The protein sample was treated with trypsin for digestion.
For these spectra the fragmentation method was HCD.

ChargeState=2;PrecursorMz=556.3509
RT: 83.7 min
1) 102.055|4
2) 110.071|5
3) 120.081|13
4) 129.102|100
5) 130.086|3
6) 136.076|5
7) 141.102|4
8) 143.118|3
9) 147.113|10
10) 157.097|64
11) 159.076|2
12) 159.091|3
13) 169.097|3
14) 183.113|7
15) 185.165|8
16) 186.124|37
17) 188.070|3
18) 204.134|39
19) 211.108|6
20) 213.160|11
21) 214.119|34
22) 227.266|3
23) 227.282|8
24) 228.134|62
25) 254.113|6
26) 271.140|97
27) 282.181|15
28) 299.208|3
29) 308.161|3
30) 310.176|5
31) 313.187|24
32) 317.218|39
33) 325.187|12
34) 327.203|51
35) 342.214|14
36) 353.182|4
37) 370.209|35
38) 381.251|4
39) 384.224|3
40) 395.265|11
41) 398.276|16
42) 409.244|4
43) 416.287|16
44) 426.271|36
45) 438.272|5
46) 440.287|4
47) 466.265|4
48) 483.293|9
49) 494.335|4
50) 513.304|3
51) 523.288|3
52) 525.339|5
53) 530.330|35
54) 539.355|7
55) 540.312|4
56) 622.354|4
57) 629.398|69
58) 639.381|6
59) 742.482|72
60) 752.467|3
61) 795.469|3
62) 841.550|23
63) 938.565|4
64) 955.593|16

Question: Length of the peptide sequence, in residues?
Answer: The peptide has 10 residues.

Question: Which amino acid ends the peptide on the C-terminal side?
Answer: Lysine (K).

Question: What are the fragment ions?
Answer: a1+ at 129.10, y1-NH3+ at 130.09, y1+ at 147.11, b1+ at 157.10, internal-VL-CO at 185.17, y2-H2O+ at 186.12, y2+ at 204.13, internal-VL at 213.16, internal-NV at 214.12, b2-NH3+ at 254.11, b2+ at 271.14, y3-H2O+ at 299.21, internal-VNV at 313.19, y3+ at 317.22, internal-NVL at 327.20, a3+ at 342.21, b3-NH3+ at 353.18, b3+ at 370.21, internal-NVLG at 384.22, y4-H2O+ at 398.28, y4+ at 416.29, internal-NVLV at 426.27, b4-NH3+ at 466.27, b4+ at 483.29, y5-NH3+ at 513.30, y5+ at 530.33, y6+ at 629.40, y7+ at 742.48, b7+ at 795.47, y8+ at 841.55, y9-NH3+ at 938.57, y9+ at 955.59

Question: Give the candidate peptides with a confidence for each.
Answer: (carb)-LNVLVNVLGK (high)

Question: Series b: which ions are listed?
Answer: b1, b2, b3, b4 and b7.

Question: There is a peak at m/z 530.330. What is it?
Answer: At m/z 530.330: y5+, corresponding to the last 5 residues (NVLGK), charge 1+.

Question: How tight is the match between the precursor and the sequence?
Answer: We calculate m/z 556.3453, so the error is +10.0 ppm.